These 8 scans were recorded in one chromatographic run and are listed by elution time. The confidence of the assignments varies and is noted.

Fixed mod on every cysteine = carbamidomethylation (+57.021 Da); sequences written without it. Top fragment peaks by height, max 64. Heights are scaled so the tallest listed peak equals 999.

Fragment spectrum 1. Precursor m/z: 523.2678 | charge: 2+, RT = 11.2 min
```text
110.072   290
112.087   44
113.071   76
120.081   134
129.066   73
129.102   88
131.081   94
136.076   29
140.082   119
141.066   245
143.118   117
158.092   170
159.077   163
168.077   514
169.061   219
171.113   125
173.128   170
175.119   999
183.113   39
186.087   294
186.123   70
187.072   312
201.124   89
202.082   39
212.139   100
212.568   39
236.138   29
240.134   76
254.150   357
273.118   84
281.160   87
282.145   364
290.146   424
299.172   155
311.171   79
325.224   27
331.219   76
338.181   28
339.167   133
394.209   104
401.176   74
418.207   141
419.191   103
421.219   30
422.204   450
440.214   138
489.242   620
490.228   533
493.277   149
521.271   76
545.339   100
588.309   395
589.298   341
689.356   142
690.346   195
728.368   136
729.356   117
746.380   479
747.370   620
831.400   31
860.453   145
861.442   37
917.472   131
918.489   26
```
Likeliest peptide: QGLGTVAQ[Deamidated]DR
Confidence in the match: 95%
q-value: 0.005 | Protein: Plasma membrane major intrinsic protein (PIP1, Q1PCE6)
Fragment annotation:
175.119: y1
290.146: y2
419.191: y3
490.228: y4
589.298: y5
690.346: y6
747.370: y7
860.453: y8
917.472: y9
186.087: b2
299.172: b3
273.118: y2-17
401.176: y3-18
729.356: y7-18
168.077: b2-18
169.061: b2-17
281.160: b3-18
282.145: b3-17
338.181: b4-18
339.167: b4-17
440.214: b5-17
158.092: a2
131.081: internal-GT-28
141.066: internal-GT-18
143.118: internal-GL-28
159.077: internal-GT
171.113: internal-GL
173.128: internal-TV-28
183.113: internal-TV-18
201.124: internal-TV
112.087: Imm-R-17

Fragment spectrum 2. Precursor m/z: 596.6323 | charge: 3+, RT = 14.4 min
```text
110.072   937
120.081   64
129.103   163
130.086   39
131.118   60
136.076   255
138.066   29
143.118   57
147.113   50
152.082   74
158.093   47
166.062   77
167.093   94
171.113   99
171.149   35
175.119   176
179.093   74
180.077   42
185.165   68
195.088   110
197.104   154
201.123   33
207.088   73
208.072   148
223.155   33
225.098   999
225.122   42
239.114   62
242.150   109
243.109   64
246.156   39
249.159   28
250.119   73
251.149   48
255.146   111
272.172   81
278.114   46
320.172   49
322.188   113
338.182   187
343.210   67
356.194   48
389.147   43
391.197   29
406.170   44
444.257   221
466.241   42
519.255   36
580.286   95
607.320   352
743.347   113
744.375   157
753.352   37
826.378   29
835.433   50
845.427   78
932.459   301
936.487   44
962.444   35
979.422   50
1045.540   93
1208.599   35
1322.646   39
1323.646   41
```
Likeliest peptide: THLQDYIATHYTAPR selected as M+1
Confidence in the match: 85%
Other possibilities: THLQ[Deamidated]DYIATHYTAPR (10%)
The extra dalton could be deamidation or an isotope peak.
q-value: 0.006
Fragment annotation, taking the likeliest candidate:
175.119: y1
272.172: y2
343.210: y3
444.257: y4
607.320: y5
744.375: y6
845.427: y7
239.114: b2
158.093: y1-17
255.146: y2-17
110.072: Imm-H
136.076: Imm-Y

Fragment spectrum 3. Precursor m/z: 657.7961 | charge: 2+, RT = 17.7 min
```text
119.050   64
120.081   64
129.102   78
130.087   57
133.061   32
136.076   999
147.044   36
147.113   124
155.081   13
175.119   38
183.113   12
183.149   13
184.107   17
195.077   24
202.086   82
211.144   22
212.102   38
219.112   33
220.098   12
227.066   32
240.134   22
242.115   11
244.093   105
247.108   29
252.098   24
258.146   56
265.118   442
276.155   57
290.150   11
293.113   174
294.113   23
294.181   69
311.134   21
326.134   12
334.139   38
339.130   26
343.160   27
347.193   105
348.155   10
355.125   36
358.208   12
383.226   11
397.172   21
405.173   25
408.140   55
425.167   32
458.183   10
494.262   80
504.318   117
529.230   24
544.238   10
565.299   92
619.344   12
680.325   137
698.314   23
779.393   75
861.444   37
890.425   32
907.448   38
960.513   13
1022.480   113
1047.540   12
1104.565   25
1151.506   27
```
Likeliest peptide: none found

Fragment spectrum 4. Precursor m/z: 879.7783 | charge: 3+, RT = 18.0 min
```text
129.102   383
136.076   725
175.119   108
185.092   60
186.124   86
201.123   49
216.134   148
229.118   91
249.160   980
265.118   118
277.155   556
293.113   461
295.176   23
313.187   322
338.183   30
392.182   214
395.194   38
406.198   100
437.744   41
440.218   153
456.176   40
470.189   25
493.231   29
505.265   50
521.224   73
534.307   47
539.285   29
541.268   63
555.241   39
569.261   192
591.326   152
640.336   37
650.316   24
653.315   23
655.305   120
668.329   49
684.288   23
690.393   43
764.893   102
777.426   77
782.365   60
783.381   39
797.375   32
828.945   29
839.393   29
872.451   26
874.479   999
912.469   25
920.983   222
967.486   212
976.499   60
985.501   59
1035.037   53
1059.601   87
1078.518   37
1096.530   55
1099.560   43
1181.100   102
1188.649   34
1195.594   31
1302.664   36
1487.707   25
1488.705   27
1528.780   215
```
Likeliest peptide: YIYEIEPAKPEQDGKPSVGPVYR selected as M+2
Confidence in the match: 90%
Fragment annotation:
175.119: y1
338.183: y2
534.307: y4
591.326: y5
690.393: y6
777.426: y7
874.479: y8
437.744: y8^2+
1059.601: y10
1528.780: y14
764.893: y14^2+
828.945: y15^2+
277.155: b2
440.218: b3
569.261: b4
249.160: a2
541.268: a4
185.092: internal-PS
186.124: internal-GK
265.118: internal-YE-28
293.113: internal-YE
295.176: internal-KPS-18
313.187: internal-KPS
406.198: internal-IYE
470.189: internal-PEQD
655.305: internal-PEQDGK
136.076: Imm-Y

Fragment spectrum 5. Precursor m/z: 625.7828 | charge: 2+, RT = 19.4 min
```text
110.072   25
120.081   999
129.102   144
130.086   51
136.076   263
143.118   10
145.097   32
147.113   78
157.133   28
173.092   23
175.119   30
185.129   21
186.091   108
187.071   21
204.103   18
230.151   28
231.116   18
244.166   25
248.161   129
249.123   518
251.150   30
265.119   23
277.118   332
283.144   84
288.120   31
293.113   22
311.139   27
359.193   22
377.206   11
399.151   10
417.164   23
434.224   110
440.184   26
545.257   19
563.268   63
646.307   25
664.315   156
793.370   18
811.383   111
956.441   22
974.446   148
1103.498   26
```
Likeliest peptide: no peptide assigned

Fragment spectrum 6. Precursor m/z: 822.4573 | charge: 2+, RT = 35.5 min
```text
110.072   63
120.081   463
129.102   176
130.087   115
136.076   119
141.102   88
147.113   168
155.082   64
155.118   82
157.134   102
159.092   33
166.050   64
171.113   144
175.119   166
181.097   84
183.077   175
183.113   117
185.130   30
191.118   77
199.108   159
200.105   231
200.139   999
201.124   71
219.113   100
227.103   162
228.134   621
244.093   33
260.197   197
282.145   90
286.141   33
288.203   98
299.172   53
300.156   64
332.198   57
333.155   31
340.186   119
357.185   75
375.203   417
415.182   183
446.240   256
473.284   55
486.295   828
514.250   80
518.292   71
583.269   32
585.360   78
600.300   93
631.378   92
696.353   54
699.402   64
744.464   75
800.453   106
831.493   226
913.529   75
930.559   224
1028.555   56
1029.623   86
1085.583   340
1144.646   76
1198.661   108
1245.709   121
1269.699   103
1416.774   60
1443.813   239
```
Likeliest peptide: AQPTTDVVSLLTEIR selected as M+1
Confidence in the match: 99%
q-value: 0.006
Fragment annotation:
175.119: y1
288.203: y2
518.292: y4
631.378: y5
744.464: y6
831.493: y7
930.559: y8
1029.623: y9
1144.646: y10
1245.709: y11
1443.813: y13
200.105: b2
913.529: y8-17
183.077: b2-17
282.145: internal-PTT-18
300.156: internal-PTT
415.182: internal-PTTD
514.250: internal-PTTDV

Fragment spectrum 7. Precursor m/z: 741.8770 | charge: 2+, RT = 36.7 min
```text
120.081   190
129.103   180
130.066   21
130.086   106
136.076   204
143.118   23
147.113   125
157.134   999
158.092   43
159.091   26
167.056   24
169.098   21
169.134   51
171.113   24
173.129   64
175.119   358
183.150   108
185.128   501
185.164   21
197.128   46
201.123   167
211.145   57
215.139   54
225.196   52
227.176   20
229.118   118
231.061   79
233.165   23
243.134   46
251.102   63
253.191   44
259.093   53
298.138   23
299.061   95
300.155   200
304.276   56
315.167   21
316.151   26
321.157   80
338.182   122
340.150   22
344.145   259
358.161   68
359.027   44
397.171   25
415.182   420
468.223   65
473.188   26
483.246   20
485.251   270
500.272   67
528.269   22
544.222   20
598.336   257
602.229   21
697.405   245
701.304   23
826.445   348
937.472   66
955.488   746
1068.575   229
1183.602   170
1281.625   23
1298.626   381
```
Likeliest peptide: no confident match

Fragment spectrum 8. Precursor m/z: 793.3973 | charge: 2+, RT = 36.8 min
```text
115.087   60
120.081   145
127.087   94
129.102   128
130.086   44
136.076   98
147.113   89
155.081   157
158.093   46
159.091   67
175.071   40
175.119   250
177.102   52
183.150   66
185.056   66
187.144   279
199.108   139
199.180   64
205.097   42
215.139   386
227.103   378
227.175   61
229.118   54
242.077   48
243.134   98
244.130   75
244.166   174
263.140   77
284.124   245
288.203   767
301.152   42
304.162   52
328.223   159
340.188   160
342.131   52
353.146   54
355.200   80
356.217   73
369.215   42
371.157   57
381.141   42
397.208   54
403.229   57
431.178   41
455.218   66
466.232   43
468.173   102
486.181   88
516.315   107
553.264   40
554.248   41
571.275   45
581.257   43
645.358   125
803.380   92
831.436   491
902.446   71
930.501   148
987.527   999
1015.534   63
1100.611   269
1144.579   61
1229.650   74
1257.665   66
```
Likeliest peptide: N[Deamidated]SGPELGVWELDLR
Confidence in the match: 98%
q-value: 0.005
Fragment annotation:
175.119: y1
288.203: y2
403.229: y3
516.315: y4
645.358: y5
831.436: y6
930.501: y7
987.527: y8
1100.611: y9
1229.650: y10
486.181: b5
158.093: y1-17
185.056: b2-18
242.077: b3-18
468.173: b5-18
581.257: b6-18
175.071: a2
127.087: internal-GP-28
155.081: internal-GP
199.108: internal-PE-28
215.139: internal-EL-28
227.103: internal-PE
229.118: internal-LD
243.134: internal-EL
284.124: internal-GPE
340.188: internal-PEL
371.157: internal-SGPE
397.208: internal-GPEL
159.091: Imm-W

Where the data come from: enzyme=trypsin. Instrument for these spectra: Q Exactive.